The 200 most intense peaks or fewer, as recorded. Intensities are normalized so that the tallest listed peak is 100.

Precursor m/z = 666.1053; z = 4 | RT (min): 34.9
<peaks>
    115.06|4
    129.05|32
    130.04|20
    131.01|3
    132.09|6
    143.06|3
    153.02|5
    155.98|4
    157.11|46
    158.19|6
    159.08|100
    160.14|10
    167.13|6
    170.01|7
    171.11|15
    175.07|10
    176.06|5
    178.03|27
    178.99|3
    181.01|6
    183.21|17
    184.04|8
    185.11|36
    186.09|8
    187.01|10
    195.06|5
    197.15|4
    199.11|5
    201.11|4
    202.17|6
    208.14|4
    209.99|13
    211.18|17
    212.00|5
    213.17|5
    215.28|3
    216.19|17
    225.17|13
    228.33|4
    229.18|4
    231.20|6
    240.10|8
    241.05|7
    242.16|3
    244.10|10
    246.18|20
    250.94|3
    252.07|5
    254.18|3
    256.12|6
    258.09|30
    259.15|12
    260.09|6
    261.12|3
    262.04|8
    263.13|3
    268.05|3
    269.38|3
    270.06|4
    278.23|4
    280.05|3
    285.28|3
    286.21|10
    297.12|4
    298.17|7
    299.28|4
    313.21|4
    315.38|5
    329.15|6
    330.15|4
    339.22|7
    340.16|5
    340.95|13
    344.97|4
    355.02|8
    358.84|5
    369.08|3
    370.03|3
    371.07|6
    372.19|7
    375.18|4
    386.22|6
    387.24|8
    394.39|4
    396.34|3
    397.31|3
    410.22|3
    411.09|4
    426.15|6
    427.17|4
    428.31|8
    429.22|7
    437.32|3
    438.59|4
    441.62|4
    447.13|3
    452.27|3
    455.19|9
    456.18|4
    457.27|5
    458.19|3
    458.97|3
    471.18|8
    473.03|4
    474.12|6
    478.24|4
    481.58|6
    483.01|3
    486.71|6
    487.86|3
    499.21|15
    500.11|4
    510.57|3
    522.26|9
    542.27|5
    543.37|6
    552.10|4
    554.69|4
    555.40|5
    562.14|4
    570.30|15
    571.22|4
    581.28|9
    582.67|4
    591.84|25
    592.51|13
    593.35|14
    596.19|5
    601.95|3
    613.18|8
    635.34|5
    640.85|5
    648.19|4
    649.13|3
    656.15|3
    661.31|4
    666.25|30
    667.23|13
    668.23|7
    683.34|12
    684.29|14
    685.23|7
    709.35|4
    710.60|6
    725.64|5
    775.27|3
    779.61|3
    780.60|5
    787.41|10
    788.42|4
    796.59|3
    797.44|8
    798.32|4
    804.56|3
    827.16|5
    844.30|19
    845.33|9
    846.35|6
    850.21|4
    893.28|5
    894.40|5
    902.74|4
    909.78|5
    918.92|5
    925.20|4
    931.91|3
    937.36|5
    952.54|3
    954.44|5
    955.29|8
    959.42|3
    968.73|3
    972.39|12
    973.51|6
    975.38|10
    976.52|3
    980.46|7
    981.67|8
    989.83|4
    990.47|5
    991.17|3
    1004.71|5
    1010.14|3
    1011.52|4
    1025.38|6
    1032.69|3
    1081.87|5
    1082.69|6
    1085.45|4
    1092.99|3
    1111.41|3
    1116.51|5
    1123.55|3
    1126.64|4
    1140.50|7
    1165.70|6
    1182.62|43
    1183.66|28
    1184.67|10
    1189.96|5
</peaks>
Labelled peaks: 129.05 b3++ | 157.11 a2 or y1-H2O | 175.07 y1 | 185.11 b2 | 246.18 y2 | 313.21 b4 | 375.18 y3 | 522.26 y4 | 570.30 b6 | 571.22 b6 isotope | 591.84 y10++ | 593.35 y5 | 683.34 b7 | 787.41 y6 | 788.42 y6 isotope | 844.30 y7 or y23-H2O+++ | 972.39 y8 | 973.51 y8 isotope | 1182.62 y10 | 1183.66 y10 isotope
Putative peptide: IAAGEKIPLSQEEIPLQGH[+57.0215]AFEAR (prob. 0.75)
Observed mass: 2660.392 Da

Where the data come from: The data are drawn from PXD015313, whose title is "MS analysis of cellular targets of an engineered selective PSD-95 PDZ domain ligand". Organism(s): Rattus norvegicus. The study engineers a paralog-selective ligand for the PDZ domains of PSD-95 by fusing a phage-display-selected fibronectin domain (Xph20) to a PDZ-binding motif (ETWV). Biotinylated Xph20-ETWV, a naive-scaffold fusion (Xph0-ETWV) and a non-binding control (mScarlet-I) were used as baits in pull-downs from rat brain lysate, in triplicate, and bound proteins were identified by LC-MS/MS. Conditions of this sample: strain: Sprague-Dawley; material: brain lysate pull-down; extract: streptavidin pull-down, in-gel tryptic digest. Digested with trypsin. Run on Orbitrap Fusion Lumos, fragmented with HCD. MS2 resolution: low (0.5 m/z tolerance).